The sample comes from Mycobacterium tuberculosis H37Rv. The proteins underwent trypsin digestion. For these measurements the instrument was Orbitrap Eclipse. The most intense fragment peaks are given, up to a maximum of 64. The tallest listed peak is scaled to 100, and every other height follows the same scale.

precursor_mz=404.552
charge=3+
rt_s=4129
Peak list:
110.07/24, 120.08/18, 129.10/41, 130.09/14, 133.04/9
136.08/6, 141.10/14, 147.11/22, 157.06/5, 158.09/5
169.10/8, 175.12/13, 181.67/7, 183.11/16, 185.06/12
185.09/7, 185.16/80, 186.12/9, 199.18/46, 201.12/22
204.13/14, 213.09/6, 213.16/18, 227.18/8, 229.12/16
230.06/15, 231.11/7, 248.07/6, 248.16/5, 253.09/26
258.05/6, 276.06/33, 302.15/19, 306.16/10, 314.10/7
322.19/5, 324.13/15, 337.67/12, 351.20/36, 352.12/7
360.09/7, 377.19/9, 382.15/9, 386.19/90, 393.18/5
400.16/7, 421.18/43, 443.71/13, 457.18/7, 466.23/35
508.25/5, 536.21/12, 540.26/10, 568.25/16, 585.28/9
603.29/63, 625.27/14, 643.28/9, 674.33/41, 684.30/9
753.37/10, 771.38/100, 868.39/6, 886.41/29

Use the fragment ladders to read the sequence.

The precursor appears at m/z 404.552 with charge 3+; its neutral mass is 1210.634 Da.

y series, read from the C-terminus, beginning at water plus a proton (19.018):
y1 147.11: +128.09 = K
y2 204.13: +57.02 = G
y3 351.20: +147.07 = F
y4 466.23: +115.03 = D
y5 603.29: +137.06 = H
y6 674.33: +71.04 = A
y7 771.38: +97.05 = P
y8 886.41: +115.03 = D
Difference between MH+ and the last y ion: 325.23 = an unresolved gap

Result: <325.23>DPAHDFGK, incomplete where a mass is shown.

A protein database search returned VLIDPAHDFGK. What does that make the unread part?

325.23 = VLI (calculated 325.237)
The peptide's calculated mass is 1210.635 Da.

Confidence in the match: secure, 99%
Identified fragments: y1 at 147.11 | y2 at 204.13 | y3 at 351.20 | y4 at 466.23 | y5 at 603.29 | y5 2+ at 302.15 | y6 at 674.33 | y6 2+ at 337.67 | y7 at 771.38 | y7 2+ at 386.19 | y8 at 886.41 | y8 2+ at 443.71 | b2 at 213.16 | y1-H2O at 129.10 | y1-NH3 at 130.09 | y2-H2O at 186.12 | y5-H2O at 585.28 | y7-H2O at 753.37 | y7-H2O 2+ at 377.19 | y8-H2O at 868.39 | a2 at 185.16 | int PA-CO at 141.10 | int PA at 169.10 | int DP-CO at 185.09 | int LI-CO at 199.18 | int ID-CO at 201.12 | int DP at 213.09 | int LI at 227.18 | int ID at 229.12 | int HD at 253.09 | int PAH at 306.16 | int AHD at 324.13 | int HDF at 400.16 | int DPAH at 421.18 | int HDFG at 457.18 | int PAHDF at 568.25 | int PAHDFG at 625.27 | imm H at 110.07 | imm F at 120.08